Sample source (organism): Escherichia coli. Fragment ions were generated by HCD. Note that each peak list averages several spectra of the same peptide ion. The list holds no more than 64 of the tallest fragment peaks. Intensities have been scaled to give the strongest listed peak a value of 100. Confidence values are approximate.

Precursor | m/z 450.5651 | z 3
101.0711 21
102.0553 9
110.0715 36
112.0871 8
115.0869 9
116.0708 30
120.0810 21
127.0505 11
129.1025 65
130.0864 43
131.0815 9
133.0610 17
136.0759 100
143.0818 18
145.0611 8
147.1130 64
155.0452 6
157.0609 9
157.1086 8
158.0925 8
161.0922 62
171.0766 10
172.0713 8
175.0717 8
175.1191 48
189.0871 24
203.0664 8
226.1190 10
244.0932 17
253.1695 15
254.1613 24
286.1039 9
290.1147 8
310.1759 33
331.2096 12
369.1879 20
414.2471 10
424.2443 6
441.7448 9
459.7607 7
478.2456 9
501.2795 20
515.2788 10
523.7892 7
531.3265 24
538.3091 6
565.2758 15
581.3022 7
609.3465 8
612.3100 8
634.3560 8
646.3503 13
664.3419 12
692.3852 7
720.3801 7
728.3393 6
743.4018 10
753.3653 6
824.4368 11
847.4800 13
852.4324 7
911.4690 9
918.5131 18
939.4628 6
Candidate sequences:
1) TSDQAGRPQVYK - very strong, 99%
PTMs: none
Chemical formula: C57H92N18O20
Explained intensity: 47%
Bond coverage: 7 of 11
Source protein: Tol-Pal system protein TolB (tolB, P0A855)
Protein positions: 305-316
Taxon: Escherichia coli
Matched peaks:
101.0711 21 Q immonium
102.0553 9 unassigned
110.0715 36 unassigned
112.0871 8 R-NH3 immonium
115.0869 9 unassigned
116.0708 30 unassigned
120.0810 21 unassigned
127.0505 11 unassigned
129.1025 65 y1-H2O
130.0864 43 y1-NH3
131.0815 9 unassigned
133.0610 17 unassigned
136.0759 100 Y immonium
143.0818 18 unassigned
145.0611 8 unassigned
147.1130 64 y1
155.0452 6 unassigned
157.0609 9 unassigned
157.1086 8 unassigned
158.0925 8 unassigned
161.0922 62 a2
171.0766 10 b2-H2O
172.0713 8 unassigned
175.0717 8 unassigned
175.1191 48 unassigned
189.0871 24 b2
203.0664 8 unassigned
226.1190 10 unassigned
244.0932 17 unassigned
253.1695 15 unassigned
254.1613 24 unassigned
286.1039 9 b3-H2O
290.1147 8 unassigned
310.1759 33 y2
331.2096 12 unassigned
369.1879 20 unassigned
414.2471 10 unassigned
424.2443 6 y7++
441.7448 9 unassigned
459.7607 7 y8++
478.2456 9 unassigned
501.2795 20 unassigned
515.2788 10 y9-NH3++
523.7892 7 y9++
531.3265 24 unassigned
538.3091 6 unassigned
565.2758 15 unassigned
581.3022 7 y10++
609.3465 8 unassigned
612.3100 8 unassigned
634.3560 8 y5
646.3503 13 unassigned
664.3419 12 unassigned
692.3852 7 unassigned
720.3801 7 unassigned
728.3393 6 unassigned
743.4018 10 unassigned
753.3653 6 unassigned
824.4368 11 unassigned
847.4800 13 y7
852.4324 7 unassigned
911.4690 9 unassigned
918.5131 18 y8
939.4628 6 unassigned